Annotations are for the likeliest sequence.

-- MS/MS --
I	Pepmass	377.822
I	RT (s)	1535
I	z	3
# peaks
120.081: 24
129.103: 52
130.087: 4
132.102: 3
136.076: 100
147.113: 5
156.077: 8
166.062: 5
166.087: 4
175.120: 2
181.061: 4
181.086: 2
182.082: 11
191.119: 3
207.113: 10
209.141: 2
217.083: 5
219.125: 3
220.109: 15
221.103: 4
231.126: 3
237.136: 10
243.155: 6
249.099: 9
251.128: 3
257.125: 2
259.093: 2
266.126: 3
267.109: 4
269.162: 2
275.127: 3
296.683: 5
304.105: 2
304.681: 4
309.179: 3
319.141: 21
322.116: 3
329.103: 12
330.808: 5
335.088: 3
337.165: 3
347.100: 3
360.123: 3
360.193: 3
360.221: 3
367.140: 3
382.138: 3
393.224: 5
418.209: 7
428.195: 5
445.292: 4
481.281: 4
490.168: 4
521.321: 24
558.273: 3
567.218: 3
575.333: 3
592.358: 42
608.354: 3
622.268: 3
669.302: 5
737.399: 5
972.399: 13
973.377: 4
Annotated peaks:
- y1 +Y, 182.082
- y2 +H, 319.141
- y3 +V, 418.209
- y5 +GM[Oxidation], 622.268
- b3 +DEH, 382.138
- b5 +QG, 567.218
- y5-CH4SO, 558.273
- a2, 217.083
- Y immonium, 136.076
Peptide candidates:
#1 DEHQGM[Oxidation]VHY, probability 0.99
Modified residues: oxidation on M6 | Chemical formula: C47H66N14O17S | Theoretical neutral mass: 1130.4451 Da | Intensity explained: 29% | Observed mass: 1130.444 Da

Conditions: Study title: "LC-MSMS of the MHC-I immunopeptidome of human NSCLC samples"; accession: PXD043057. Sample from Homo sapiens. No enzymatic digestion preceded the measurement of these peptides. Instrument for these spectra: orbitrap.